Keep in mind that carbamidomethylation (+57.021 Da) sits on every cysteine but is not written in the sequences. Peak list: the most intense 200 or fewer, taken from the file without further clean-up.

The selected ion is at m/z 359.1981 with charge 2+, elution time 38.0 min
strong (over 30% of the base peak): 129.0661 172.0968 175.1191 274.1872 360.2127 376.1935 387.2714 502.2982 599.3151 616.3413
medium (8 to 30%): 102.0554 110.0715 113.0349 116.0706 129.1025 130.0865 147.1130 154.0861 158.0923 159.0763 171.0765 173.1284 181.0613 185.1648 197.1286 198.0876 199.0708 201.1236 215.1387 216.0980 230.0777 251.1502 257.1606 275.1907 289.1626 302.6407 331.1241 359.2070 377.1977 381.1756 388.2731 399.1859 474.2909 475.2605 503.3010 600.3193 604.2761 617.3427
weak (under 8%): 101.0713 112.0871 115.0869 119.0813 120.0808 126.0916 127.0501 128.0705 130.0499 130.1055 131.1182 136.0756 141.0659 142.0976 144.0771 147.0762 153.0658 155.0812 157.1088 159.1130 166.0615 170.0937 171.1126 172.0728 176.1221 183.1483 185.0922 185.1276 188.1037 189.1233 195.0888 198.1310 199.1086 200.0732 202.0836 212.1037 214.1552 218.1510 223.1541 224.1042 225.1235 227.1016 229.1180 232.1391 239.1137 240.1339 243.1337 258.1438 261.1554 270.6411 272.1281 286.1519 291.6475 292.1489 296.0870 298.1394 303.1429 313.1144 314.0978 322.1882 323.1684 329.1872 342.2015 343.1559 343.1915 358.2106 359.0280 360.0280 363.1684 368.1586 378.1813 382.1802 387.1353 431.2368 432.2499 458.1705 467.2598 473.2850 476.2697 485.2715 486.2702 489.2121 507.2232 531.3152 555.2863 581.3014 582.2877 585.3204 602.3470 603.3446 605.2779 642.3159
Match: ELVSGGR
Assignment confidence: 0.55
Competing matches: none of these (0.45)
Neutral mass: 716.382 Da
Fragment assignments: 102.0554: a1; 112.0871: immonium R-NH3; 157.1088: y1-H2O; 158.0923: y1-NH3; 175.1191: y1; 176.1221: y1 iso1; 215.1387: a2; 225.1235: b2-H2O; 232.1391: y2; 243.1337: b2; 289.1626: y3; 342.2015: b3; 376.1935: y4; 377.1977: y4 iso1; 475.2605: y5

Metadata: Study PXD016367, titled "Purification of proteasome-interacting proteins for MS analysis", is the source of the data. Organism of origin: Homo sapiens. The study screens for proteins that interact with the proteasome in human HCT116 cells. Cells with an endogenous PSMD6-EGFP-3xFLAG knock-in and untagged wild-type cells were formaldehyde cross-linked, and proteasome complexes were affinity-purified with anti-FLAG beads for LC-MS/MS, with wild type as the background control. Formaldehyde cross-linking, lysis with bortezomib, anti-FLAG agarose pull-down, 3xFLAG peptide elution, decrosslinking in LDS buffer, short SDS-PAGE, in-gel trypsin digestion, LC-MS/MS on Q Exactive. The sample: strain: HCT116; material: cells; genotype: PSMD6-EGFP-3xFLAG knock-in (homozygous); treatment: formaldehyde cross-linking 0.2%; extract: anti-FLAG pull-down, FLAG peptide elution. The protease here was trypsin. Instrument used: Q Exactive. Fragmentation used: HCD.